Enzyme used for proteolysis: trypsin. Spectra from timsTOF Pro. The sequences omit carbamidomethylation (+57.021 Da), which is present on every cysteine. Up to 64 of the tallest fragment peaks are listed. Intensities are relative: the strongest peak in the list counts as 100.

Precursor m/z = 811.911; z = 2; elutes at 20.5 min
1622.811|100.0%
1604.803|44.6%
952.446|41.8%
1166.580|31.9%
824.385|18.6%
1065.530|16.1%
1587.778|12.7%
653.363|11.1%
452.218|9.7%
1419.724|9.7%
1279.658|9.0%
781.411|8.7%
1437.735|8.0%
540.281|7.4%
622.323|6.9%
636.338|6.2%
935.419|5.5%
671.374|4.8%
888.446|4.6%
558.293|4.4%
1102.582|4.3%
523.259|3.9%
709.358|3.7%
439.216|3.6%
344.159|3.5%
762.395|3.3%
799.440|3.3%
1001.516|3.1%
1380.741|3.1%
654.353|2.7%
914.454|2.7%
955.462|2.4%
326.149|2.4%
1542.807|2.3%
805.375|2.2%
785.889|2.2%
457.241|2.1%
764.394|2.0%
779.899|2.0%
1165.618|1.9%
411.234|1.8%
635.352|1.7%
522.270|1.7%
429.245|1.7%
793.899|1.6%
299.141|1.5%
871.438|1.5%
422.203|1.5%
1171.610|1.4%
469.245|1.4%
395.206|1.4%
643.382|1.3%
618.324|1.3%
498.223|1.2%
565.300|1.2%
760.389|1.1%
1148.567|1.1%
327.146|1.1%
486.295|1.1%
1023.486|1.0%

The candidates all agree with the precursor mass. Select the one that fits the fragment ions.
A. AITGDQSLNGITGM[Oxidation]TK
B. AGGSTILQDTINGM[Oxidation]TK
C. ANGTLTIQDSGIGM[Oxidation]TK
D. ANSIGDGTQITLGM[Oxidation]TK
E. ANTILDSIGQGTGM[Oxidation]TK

Select C (ANGTLTIQDSGIGM[Oxidation]TK).

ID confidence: 99%
Ions assigned: 326.149 = b4-H2O, 344.159 = b4, 429.245 = a5, 452.218 = y4, 457.241 = b5, 540.281 = b6-H2O, 558.293 = b6, 565.300 = y5, 622.323 = y6, 643.382 = a7, 653.363 = b7-H2O, 654.353 = b7-NH3, 671.374 = b7, 709.358 = y7, 760.389 = y8-CH4SO, 781.411 = b8-H2O, 799.440 = b8, 824.385 = y8, 888.446 = y9-CH4SO, 914.454 = b9, 935.419 = y9-NH3, 952.446 = y9, 1065.530 = y10, 1102.582 = y11-CH4SO, 1148.567 = y11-H2O, 1166.580 = y11, 1171.610 = b12, 1279.658 = y12, 1419.724 = y14-H2O, 1437.735 = y14, 1622.811 = precursor